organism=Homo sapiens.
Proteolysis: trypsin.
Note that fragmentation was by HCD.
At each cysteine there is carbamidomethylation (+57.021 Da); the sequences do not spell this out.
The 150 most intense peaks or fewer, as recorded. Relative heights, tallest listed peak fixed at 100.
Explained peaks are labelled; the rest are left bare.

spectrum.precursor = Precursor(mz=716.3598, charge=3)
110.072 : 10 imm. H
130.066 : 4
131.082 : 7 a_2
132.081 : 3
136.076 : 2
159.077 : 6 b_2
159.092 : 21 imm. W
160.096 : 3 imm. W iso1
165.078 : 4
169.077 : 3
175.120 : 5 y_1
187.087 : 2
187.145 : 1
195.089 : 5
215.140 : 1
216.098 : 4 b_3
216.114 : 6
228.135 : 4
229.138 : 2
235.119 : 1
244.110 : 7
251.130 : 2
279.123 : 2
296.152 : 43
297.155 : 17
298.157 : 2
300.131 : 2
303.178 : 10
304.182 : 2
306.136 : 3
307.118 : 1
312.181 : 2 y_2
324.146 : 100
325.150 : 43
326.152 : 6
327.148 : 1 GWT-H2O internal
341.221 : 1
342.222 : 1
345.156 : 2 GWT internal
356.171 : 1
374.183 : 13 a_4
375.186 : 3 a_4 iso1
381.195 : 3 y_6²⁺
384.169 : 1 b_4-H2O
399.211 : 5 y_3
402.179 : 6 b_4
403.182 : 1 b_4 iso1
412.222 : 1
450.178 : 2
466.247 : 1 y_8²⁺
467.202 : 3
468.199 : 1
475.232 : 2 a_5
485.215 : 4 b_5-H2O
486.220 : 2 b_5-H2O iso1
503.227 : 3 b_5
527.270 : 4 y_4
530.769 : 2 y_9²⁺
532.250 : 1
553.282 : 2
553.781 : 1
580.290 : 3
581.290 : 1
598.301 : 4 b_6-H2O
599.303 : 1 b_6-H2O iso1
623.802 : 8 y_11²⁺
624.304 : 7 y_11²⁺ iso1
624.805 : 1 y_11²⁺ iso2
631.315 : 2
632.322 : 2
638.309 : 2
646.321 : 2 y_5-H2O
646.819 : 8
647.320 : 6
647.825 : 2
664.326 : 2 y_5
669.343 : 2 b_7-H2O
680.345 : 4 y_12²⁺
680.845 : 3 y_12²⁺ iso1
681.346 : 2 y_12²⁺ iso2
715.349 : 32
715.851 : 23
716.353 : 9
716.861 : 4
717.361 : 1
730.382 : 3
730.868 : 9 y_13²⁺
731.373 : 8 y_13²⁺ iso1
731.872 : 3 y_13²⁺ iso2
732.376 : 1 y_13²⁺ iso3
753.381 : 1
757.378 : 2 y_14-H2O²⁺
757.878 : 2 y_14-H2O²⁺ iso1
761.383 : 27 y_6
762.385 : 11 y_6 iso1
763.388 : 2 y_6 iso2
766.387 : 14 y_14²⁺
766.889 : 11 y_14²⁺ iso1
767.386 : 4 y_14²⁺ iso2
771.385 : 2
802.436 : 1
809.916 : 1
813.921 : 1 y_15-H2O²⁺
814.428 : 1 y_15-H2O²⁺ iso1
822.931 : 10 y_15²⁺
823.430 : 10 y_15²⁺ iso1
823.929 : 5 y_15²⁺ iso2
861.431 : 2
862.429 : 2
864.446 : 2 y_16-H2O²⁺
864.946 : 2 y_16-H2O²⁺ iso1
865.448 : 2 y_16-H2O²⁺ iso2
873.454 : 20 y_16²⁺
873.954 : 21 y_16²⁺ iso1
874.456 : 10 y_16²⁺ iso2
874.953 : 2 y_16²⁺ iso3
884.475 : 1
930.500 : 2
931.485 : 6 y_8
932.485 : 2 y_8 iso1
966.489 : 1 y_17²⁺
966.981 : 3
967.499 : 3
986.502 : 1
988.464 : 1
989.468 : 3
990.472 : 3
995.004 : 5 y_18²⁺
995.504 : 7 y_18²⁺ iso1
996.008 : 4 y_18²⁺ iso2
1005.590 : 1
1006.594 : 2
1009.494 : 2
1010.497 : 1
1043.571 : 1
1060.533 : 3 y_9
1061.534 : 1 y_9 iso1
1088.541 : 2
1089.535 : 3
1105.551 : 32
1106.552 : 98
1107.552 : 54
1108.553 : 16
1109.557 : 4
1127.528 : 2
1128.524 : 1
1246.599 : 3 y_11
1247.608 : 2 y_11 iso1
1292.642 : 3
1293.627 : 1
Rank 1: SAGWTLATLGEQ(deam)GLPHQSHR
ID confidence: 0.99
Modifications: deamidation on Q12 | Theoretical neutral mass: 2146.0556 Da | Mass error: +0.9 ppm | Matched intensity: 36% | Protein match: Epithelial sodium channel subunit delta (SCNN1D, P51172) | Position in protein: 638-657 | Species: Homo sapiens | Observed mass: 2146.058 Da | Order taken from the database: S1-A2, G10-E11, G13-L14